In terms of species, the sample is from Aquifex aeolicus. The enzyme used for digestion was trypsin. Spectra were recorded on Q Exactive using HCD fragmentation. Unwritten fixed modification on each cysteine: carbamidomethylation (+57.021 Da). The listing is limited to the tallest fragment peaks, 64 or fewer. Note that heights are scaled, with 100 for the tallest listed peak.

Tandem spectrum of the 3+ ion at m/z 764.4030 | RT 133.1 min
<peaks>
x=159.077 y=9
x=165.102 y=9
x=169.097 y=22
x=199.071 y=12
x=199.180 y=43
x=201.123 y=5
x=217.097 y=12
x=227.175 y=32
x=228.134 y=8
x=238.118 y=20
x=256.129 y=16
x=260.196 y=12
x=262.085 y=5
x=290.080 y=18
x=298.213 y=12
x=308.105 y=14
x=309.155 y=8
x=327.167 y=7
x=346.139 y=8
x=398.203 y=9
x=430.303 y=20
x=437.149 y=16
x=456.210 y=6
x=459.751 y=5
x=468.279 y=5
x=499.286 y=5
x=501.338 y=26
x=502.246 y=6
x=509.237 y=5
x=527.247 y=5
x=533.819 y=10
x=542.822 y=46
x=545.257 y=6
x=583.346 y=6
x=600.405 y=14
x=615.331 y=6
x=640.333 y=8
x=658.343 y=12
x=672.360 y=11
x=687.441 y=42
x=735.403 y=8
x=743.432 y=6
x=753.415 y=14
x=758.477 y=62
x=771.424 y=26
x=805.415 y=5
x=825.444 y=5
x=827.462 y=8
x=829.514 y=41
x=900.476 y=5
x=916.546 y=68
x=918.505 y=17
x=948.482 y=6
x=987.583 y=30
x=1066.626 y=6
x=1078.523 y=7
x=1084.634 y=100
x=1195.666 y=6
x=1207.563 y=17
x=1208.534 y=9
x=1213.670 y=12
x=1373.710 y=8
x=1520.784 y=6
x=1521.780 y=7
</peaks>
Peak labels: y_2 +IK (260.196), y_4 +GL (430.303), y_5 +A (501.338), y_6 +V (600.405), y_7 +S (687.441), y_8 +A (758.477), y_9 +A (829.514), y_10 +S (916.546), y_11 +A (987.583), y_12 +P (1084.634), y_12^2 (542.822), y_13 +E (1213.670), y_14 +C (1373.710), y_15 +F (1520.784), b_2 +LI (227.175), b_3 +A (298.213), b_6 +STE (615.331), b_7 +G (672.360), b_8 +V (771.424), b_10 +FC (1078.523), b_11 +E (1207.563), y_12-H2O (1066.626), y_12-H2O^2 (533.819), y_13-H2O (1195.666), b_5-H2O (468.279), b_8-H2O (753.415), b_9-H2O (900.476), a_2 (199.180), a_8 (743.432), int(AS) (159.077), int(PA) (169.097), int(VAG) (228.134), int(PAS-H2O) (238.118), int(PAS) (256.129), int(CE-CO) (262.085), int(CE) (290.080), int(FC) (308.105), int(PASA) (327.167), int(PASAA) (398.203), int(FCE) (437.149), y_15 13C (1521.780)
Suggested sequence: LIASTEGVFCEPASAASVAGLIK - secure
Modified residues: only the fixed ones
Molecular formula: C101H167N25O33S
Mass error: -0.3 ppm
Protein: Threonine synthase (thrC2, O66740)
Order not shown by the fragments: S4-E6, G20-L21, I22-K23